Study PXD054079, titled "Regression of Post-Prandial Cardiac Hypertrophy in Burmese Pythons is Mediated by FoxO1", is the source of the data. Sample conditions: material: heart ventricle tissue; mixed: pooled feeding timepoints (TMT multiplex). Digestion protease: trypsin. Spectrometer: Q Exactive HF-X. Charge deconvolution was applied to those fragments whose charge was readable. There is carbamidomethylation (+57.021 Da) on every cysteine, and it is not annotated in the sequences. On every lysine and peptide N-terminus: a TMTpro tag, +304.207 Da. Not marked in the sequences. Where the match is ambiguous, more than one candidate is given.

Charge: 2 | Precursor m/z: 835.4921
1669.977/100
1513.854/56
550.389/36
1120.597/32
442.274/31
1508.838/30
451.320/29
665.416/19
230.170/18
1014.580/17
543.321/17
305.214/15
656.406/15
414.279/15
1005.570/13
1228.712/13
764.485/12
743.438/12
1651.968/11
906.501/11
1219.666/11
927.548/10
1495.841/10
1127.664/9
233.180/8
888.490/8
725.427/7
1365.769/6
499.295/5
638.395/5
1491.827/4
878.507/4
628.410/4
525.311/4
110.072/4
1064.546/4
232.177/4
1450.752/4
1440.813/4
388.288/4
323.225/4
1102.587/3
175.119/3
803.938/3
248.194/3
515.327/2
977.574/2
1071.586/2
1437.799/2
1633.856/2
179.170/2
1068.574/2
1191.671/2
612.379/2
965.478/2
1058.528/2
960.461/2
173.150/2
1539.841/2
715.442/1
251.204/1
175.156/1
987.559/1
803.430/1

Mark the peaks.
  1669.98 precursor
  550.39 y2
  1120.60 b7
  442.27 b1
  451.32 y1
  665.42 y3
  1014.58 y6
  543.32 b2
  305.21 intact tag
  656.41 b3
  414.28 a1
  1005.57 b6
  1228.71 y8
  764.49 y4
  743.44 b4
  906.50 b5
  1219.67 b8
  927.55 y5
  1127.66 y7
  888.49 b5-H2O
  725.43 b4-H2O
  638.40 b3-H2O
  878.51 a5
  628.41 a3
  525.31 b2-H2O
  110.07 imm. H
  1102.59 b7-H2O
  515.33 a2
  977.57 a6
  1191.67 a8
  715.44 a4
  987.56 b6-H2O

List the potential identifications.
HTLSYVDVK
ID confidence: high
Also possible: none

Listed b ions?
b1, b2, b3, b4, b5, b6, b7 and b8.

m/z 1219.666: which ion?
m/z 1219.666 corresponds to b8, i.e. the first 8 residues (HTLSYVDV), charge 1+.

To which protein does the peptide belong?
Succinate dehydrogenase [ubiquinone] flavoprotein subunit, mitochondrial (LOC103055336, A0A9F2RA87), residues 400 to 408.